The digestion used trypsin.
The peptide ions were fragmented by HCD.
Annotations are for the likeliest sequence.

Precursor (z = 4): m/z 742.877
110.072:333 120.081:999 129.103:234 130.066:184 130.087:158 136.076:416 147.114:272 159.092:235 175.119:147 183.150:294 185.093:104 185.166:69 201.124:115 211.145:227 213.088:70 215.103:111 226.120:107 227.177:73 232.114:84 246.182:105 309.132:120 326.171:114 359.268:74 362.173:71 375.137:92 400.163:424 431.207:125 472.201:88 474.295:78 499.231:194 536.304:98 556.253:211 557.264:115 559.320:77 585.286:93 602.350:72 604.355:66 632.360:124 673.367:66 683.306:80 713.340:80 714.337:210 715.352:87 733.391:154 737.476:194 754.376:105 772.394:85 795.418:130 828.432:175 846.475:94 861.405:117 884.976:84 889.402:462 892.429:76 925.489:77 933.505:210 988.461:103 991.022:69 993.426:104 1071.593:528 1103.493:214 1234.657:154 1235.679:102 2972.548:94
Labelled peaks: 147.11: y1, 246.18: y2, 359.27: y3, 474.30: y4, 602.35: y5, 733.39: y6, 846.48: y7, 1071.59: y9, 536.30: y9²⁺, 1234.66: y10, 828.43: y14²⁺, 884.98: y15²⁺, 933.51: y16²⁺, 991.02: y17²⁺, 400.16: b3, 499.23: b4, 556.25: b5, 889.40: b7, 988.46: b8, 1103.49: b9, 129.10: y1-H2O, 130.09: y1-NH3, 861.41: a7, 183.15: internal PL-CO, 185.09: internal DP-CO, 211.15: internal PL, 213.09: internal DP, 215.10: internal VD, 226.12: internal PQ, 227.18: internal LI, 309.13: internal NGH, 326.17: internal DPL, 362.17: internal FVD, 375.14: internal MQD, 110.07: Imm-H, 120.08: Imm-F, 136.08: Imm-Y, 159.09: Imm-W
Plausible peptides:
- DFHVGWFVDPLINGHYPQIMQDLVK, confident, 99%
Modifications: none; Elemental formula: C140H202N34O36S; Monoisotopic mass: 2967.4742 Da; Intensity explained: 73%; Backbone bonds with an ion: 17 of 24; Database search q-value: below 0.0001; Measured neutral mass: 2967.479 Da